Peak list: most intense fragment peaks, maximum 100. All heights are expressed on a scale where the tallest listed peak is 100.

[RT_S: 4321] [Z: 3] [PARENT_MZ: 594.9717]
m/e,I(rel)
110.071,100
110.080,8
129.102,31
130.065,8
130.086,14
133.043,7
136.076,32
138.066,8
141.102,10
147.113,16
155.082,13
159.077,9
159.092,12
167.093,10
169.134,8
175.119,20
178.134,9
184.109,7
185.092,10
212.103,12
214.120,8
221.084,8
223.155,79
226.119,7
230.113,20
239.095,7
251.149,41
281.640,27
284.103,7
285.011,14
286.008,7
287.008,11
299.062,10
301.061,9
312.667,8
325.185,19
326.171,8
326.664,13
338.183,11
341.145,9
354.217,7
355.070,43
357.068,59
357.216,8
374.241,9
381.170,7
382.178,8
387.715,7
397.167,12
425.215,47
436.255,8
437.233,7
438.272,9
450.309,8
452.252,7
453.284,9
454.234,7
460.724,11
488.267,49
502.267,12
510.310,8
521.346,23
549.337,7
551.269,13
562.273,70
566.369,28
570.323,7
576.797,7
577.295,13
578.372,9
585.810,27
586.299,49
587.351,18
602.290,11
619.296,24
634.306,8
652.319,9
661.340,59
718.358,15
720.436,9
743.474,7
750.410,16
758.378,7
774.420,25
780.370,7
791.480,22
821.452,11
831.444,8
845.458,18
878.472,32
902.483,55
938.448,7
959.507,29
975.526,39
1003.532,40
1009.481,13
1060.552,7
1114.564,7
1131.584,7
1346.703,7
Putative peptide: HIWNTQTGALVHSYR
How sure: 99%
PTMs: none; Molecular formula: C80H119N25O22; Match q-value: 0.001; Protein: F-box-like/WD repeat-containing protein TBL1XR1 (Tbl1xr1, Q8BHJ5); Residues: 467-481; Neutral mass: 1781.893 Da
Matched peaks: 175.119 y(1)+ | 338.183 y(2)+ | 425.215 y(3)+ | 562.273 y(4)+ | 281.640 y(4)++ | 661.340 y(5)+ | 774.420 y(6)+ | 387.715 y(6)++ | 845.458 y(7)+ | 902.483 y(8)+ | 1003.532 y(9)+ | 502.267 y(9)++ | 1131.584 y(10)+ | 251.149 b(2)+ | 437.233 b(3)+ | 551.269 b(4)+ | 652.319 b(5)+ | 326.664 b(5)++ | 780.370 b(6)+ | 938.448 b(8)+ | 1009.481 b(9)+ | 1114.564 y(10)-NH3+ | 758.378 y(13)-NH3++ | 634.306 b(5)-H2O+ | 382.178 b(6)-NH3++ | 460.724 b(8)-H2O++ | 223.155 a(2)+ | 159.077 int(TG) | 212.103 int(TQ-H2O) | 230.113 int(TQ) | 110.071 imm H | 136.076 imm Y | 159.092 imm W

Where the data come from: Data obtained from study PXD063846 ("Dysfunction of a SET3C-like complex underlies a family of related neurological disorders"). Sample species: Mus musculus. Conditions of this sample: strain: Flp-In T-REx 293; material: cells; genotype: TBLR1 knockout; treatment: bait: wild-type TBLR1-mCherry. Protease: trypsin. Precursors were fragmented using HCD.